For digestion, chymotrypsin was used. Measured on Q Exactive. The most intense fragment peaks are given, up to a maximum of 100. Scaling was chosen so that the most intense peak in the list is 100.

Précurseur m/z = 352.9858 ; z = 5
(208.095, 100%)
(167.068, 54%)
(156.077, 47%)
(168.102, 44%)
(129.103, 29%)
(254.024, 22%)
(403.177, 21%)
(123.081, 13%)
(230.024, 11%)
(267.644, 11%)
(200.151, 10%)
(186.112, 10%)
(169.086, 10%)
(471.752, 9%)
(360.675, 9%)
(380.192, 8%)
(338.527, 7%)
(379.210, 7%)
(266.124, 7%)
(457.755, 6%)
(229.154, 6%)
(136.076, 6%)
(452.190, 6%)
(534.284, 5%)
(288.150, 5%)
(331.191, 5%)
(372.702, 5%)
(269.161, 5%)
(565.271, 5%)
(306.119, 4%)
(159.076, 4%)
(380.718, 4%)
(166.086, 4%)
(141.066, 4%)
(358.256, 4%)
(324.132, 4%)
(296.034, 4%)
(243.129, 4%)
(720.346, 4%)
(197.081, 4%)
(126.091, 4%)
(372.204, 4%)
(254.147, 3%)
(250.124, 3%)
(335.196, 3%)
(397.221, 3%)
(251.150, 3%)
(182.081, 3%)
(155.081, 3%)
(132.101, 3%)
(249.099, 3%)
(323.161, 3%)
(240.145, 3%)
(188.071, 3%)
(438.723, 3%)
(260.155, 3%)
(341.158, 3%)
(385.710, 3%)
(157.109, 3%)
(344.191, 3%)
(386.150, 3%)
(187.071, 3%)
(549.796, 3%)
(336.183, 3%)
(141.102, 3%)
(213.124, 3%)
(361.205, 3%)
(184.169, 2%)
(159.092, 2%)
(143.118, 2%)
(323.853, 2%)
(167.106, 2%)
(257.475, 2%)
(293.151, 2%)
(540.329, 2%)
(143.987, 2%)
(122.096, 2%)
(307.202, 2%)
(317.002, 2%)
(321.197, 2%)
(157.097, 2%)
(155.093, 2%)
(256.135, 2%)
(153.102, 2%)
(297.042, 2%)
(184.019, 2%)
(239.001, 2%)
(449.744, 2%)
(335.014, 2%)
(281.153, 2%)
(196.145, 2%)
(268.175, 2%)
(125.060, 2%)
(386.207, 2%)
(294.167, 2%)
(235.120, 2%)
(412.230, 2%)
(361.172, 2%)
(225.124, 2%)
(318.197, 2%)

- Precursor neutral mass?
  First m/z − 1.00728, then × 5: 1759.893 Da.

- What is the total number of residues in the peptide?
  Number of residues: 15.

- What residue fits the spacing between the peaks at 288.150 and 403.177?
  Peak-to-peak difference 115.027; matches aspartate (D), residue mass 115.027.

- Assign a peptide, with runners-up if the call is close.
  RMDKRTPGVGEHQLH (confidence 99%)

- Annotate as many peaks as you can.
  y1 = 156.077 | y2 = 269.161 | y3 = 397.221 | y4 = 534.284 | y4^2+ = 267.644 | y6 = 720.346 | y6^2+ = 360.675 | y8^2+ = 438.723 | b2 = 288.150 | b3 = 403.177 | b5^2+ = 344.191 | b8^2+ = 471.752 | b10^2+ = 549.796 | y2-18 = 251.150 | y3-18 = 379.210 | y3-17 = 380.192 | y5-18^2+ = 323.161 | b3-17 = 386.150 | b6-18^2+ = 385.710 | a2 = 260.155 | internal GEH-18 = 306.119 | internal GEH = 324.132 | internal RTPG = 412.230 | internal GEHQ = 452.190

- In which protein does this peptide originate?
  Putative Nitrite oxidoreductase, alpha subunit (NITMOv2_4033, A0A0K2GIJ5), residues 940 to 954 (not unique: other genes encoding it, 4).

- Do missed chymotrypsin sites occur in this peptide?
  Yes: after L14 (1 in all).

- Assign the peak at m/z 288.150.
  The m/z 288.150 peak is b2, meaning the first 2 residues (RM), charge 1+.

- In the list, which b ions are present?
  b2, b3, b5, b8 and b10.